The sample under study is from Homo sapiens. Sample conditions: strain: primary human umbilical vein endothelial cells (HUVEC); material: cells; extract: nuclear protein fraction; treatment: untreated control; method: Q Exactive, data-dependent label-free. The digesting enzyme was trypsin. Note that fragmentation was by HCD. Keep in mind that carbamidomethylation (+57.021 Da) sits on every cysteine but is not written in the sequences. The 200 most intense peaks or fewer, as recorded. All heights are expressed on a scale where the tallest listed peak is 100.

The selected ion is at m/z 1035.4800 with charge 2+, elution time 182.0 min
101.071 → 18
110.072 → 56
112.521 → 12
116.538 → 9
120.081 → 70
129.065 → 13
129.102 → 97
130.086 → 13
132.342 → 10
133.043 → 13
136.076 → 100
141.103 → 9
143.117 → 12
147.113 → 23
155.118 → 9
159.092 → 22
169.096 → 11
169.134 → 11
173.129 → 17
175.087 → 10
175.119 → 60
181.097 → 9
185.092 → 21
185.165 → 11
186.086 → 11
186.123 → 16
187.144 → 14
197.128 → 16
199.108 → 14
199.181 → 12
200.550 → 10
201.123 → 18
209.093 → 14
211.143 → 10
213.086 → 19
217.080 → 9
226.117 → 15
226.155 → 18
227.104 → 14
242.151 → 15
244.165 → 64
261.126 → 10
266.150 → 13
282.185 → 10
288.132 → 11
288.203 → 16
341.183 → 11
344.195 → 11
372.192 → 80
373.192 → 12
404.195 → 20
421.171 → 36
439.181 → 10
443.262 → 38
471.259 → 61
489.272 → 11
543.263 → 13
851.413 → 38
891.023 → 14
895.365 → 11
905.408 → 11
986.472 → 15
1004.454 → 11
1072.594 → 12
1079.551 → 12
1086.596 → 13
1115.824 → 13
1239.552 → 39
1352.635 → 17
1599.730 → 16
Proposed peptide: [-17.0265]-QFLVCSICLDRYQCPK
Confidence: 99%
Monoisotopic mass: 2068.9533 Da; Precursor error: -3.8 ppm; Backbone bonds with an ion: 8 of 15; Protein match: Tripartite motif-containing protein 3 (TRIM3, O75382); Protein positions: 18-33; Observed mass: 2068.945 Da
Fragment matches: 147.113 (y1); 244.165 (y2); 404.195 (y3); 851.413 (y6); 1239.552 (y9); 1352.635 (y10); 1599.730 (y12); 372.192 (b3); 471.259 (b4); 129.102 (y1-H2O); 130.086 (y1-NH3); 226.155 (y2-H2O); 905.408 (b14-NH3++); 344.195 (a3); 443.262 (a4); 373.192 (internal LVC); 101.071 (imm Q); 120.081 (imm F); 133.043 (imm C(cam)); 136.076 (imm Y)